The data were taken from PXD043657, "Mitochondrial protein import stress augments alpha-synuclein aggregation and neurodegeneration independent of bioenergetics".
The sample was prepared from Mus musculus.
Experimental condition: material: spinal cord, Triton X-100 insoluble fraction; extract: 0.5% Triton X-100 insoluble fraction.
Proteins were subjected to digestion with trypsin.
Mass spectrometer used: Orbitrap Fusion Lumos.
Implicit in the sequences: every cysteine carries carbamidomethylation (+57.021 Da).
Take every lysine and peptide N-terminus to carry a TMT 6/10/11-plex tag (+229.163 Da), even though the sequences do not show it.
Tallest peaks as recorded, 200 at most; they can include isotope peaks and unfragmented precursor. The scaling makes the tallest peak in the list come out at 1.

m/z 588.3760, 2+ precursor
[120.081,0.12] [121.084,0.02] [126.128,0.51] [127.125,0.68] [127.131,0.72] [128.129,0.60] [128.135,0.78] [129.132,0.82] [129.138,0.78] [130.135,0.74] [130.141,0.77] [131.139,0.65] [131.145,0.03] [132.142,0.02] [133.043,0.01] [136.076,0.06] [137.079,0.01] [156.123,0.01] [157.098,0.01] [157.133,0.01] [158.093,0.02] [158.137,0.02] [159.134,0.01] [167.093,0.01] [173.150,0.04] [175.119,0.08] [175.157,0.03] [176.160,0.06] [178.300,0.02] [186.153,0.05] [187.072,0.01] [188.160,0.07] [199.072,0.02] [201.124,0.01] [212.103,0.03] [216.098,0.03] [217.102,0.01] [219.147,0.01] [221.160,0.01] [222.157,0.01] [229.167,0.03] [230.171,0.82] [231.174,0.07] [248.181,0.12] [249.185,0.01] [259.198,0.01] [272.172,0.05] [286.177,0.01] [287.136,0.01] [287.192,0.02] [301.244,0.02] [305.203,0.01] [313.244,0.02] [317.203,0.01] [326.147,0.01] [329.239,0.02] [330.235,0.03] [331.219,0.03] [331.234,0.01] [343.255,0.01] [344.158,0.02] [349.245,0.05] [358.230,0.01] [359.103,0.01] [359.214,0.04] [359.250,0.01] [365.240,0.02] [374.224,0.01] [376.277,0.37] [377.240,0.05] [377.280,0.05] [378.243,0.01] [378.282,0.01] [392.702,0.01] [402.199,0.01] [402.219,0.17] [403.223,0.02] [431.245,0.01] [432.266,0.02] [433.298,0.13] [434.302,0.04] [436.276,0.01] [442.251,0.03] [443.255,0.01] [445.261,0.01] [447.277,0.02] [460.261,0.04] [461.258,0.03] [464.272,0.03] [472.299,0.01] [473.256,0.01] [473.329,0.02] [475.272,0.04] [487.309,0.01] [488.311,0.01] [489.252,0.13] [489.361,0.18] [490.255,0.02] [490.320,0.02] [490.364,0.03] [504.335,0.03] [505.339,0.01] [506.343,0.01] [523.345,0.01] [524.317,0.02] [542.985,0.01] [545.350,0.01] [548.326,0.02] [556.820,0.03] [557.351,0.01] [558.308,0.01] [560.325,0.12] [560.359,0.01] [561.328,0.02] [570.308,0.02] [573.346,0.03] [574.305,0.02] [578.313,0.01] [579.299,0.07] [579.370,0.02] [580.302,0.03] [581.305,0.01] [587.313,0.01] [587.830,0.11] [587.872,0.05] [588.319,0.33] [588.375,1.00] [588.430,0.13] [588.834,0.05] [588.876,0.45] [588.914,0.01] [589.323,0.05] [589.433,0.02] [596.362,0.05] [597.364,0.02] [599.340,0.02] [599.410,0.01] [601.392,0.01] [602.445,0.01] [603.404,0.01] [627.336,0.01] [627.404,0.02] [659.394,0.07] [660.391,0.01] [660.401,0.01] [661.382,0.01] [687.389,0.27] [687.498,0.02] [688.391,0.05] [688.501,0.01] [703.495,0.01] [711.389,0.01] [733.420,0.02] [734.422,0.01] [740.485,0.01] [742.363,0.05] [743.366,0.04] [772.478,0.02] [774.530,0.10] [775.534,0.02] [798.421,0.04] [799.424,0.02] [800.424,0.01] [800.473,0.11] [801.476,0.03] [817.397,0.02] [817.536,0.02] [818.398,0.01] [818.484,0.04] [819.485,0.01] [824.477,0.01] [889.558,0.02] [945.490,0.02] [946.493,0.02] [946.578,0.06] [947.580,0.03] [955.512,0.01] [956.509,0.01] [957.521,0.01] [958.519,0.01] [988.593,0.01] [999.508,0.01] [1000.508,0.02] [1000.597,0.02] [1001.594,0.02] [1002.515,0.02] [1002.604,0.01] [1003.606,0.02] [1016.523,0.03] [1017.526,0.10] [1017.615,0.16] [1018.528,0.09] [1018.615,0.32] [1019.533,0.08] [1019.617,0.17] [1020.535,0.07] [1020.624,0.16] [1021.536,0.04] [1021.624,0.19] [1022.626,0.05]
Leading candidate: GDSVVLK
Reliability: 80%
Also possible: none close
Measured neutral mass: 1174.737 Da
Matched peaks:
126.128  reporter
127.125  reporter
127.131  reporter
128.129  reporter
128.135  reporter
129.132  reporter
129.138  reporter
130.135  reporter
130.141  reporter
131.139  reporter
131.145  reporter
132.142  reporter isotope
230.171  whole tag
231.174  whole tag isotope
259.198  a1
286.177  int(SVV)
287.192  b1
359.250  y1-NH3
374.224  a2
376.277  y1
377.280  y1 isotope
378.282  y1 2nd isotope
402.219  b2
403.223  b2 isotope
436.276  y6-H2O++
461.258  a3
489.252  b3
489.361  y2
490.255  b3 isotope
490.364  y2 isotope
570.308  b4-H2O
579.370  prec-H2O++
588.375  prec++
588.876  prec++ isotope
659.394  a5
660.391  a5 isotope
660.401  a5 isotope
687.389  b5
687.498  y4
688.391  b5 isotope
688.501  y4 isotope
772.478  a6
774.530  y5
775.534  y5 isotope
800.473  b6
801.476  b6 isotope
889.558  y6